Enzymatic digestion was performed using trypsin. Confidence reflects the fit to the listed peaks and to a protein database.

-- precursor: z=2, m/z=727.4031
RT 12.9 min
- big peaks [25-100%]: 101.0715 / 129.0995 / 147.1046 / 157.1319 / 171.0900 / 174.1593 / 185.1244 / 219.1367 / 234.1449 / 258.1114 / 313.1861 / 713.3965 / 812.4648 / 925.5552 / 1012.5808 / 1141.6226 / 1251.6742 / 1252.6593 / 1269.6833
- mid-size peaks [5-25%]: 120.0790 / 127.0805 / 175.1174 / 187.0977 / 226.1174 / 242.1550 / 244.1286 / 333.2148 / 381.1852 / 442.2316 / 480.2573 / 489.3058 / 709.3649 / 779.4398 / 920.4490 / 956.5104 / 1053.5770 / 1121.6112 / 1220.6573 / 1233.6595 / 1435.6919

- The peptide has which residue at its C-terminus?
  Lysine (K).

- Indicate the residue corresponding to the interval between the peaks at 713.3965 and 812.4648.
  Peak-to-peak difference 99.0683; matches valine (V), residue mass 99.0684.

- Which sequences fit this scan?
  AIQESLVSHGVVSK
Confidence: 99%
Next best: none close

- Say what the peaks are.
  101.0715 imm(Q); 157.1319 a2; 234.1449 y2; 258.1114 int(QE); 313.1861 b3; 333.2148 y3; 442.2316 b4; 489.3058 y5; 713.3965 y7; 812.4648 y8; 925.5552 y9; 1012.5808 y10; 1121.6112 b11; 1141.6226 y11; 1220.6573 b12; 1251.6742 y12-H2O; 1252.6593 y12-NH3; 1269.6833 y12

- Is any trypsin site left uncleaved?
  There are none.

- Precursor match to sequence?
  The m/z should be 727.4041 in theory, so the error is -1.4 ppm.

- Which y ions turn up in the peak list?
  y2, y3, y5, y7, y8, y9, y10, y11 and y12.

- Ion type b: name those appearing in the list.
  b3, b4, b11 and b12.